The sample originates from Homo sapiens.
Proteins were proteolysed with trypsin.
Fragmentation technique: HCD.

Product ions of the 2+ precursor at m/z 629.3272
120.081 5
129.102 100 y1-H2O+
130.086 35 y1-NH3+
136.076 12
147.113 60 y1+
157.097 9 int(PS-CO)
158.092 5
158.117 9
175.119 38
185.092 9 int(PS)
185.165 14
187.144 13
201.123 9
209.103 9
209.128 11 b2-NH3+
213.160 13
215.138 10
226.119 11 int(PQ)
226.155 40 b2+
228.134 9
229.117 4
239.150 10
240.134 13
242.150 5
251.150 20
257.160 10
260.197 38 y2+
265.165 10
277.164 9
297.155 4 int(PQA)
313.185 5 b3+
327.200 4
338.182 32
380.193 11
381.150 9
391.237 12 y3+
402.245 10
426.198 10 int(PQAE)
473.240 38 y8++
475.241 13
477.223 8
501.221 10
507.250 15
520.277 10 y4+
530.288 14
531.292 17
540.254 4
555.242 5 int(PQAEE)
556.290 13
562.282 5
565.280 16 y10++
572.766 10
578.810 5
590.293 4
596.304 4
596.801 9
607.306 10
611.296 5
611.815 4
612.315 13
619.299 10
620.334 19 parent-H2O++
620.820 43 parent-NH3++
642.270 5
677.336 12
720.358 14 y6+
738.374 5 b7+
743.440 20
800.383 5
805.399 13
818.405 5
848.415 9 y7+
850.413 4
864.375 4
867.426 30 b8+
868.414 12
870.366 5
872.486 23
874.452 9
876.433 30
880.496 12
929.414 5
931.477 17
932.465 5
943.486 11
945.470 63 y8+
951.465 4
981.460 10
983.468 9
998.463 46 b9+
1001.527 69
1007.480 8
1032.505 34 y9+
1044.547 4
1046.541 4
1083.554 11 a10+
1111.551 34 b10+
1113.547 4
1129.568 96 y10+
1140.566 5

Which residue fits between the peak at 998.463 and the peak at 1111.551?
The step is 113.088; leucine or isoleucine (L/I) has residue mass 113.084 and matches it.

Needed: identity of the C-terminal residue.
K, lysine.

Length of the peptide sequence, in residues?
Residue count: 11.

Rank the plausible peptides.
KPSPQAEEMLK
Assignment confidence: 0.99